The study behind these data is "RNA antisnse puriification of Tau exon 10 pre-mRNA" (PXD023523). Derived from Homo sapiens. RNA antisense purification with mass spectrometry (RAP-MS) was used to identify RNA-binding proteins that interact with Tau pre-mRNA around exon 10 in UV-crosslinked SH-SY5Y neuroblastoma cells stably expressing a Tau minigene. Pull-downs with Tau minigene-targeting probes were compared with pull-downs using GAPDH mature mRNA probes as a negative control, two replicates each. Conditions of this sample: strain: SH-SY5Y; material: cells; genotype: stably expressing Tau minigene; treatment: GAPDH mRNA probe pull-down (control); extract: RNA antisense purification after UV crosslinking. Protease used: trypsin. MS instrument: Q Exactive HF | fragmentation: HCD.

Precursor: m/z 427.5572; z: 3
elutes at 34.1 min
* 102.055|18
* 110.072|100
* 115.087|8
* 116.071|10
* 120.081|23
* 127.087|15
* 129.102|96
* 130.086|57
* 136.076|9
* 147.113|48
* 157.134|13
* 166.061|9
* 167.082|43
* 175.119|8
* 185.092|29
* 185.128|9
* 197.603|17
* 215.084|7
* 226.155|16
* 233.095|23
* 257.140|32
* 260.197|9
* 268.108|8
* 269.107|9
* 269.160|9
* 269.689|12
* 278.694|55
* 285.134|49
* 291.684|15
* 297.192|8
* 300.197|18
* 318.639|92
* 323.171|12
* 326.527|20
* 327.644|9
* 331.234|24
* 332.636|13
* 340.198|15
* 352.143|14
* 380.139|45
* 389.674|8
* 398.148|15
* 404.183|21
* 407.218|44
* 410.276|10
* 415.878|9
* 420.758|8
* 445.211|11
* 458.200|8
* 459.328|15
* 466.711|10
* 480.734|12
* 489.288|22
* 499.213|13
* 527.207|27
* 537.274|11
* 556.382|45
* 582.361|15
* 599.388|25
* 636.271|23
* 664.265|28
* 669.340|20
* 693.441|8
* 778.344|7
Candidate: unknown